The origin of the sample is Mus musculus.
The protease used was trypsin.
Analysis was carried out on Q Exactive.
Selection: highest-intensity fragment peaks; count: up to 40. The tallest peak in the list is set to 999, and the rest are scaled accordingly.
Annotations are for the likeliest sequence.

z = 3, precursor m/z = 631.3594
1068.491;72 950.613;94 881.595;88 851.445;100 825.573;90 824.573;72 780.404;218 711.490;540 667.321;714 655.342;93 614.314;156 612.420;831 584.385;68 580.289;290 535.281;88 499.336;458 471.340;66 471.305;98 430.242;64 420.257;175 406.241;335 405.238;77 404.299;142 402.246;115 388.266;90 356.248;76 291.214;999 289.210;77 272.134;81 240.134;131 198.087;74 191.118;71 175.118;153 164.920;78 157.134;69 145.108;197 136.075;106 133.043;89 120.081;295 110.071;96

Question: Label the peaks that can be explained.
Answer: y1 +K(itraq4) at 291.214, y2 +E at 420.257, y3 +C(cam) at 580.289, y4 +S at 667.321, y5 +I at 780.404, y6 +A at 851.445, y8 +GC(cam) at 1068.491, b3 +(itraq4)-LLQ at 499.336, b4 +L at 612.420, b5 +V at 711.490, b6 +L at 824.573, b7 +G at 881.595, y2-H2O at 402.246, a3 at 471.340, immonium C(cam) at 133.043, intact tag at 145.108

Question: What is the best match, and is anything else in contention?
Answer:
  (itraq4)-LLQLVLGC(cam)AISC(cam)EK(itraq4): secure

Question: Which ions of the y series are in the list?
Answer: y1, y2, y3, y4, y5, y6 and y8.